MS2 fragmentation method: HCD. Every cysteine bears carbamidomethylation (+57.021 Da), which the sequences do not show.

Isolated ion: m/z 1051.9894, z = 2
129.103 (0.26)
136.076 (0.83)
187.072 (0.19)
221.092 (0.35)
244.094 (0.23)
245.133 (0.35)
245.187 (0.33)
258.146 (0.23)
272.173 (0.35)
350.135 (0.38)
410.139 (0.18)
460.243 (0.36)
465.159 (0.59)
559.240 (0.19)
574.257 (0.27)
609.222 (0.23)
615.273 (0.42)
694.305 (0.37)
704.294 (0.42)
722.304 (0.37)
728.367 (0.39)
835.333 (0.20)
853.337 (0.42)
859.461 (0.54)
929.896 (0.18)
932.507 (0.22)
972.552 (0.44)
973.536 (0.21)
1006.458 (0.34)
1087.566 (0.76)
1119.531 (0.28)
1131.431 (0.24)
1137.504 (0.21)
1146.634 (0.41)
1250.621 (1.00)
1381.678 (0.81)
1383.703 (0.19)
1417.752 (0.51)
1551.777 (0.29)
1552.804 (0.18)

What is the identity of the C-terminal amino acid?
Leucine or isoleucine (L/I).

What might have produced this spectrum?
1. YGEDSGLMYDLKDQGGELL 99%

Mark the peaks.
245.187: y2
859.461: y8
972.552: y9
1087.566: y10
1250.621: y11
1381.678: y12
1551.777: y14
221.092: b2
350.135: b3
465.159: b4
609.222: b6
722.304: b7
853.337: b8
1131.431: b10
929.896: b17++
704.294: b7-H2O
835.333: b8-H2O
694.305: a7
187.072: internal-GE
244.094: internal-DQ
245.133: internal-LM
258.146: internal-SGL
410.139: internal-MYD
136.076: immonium Y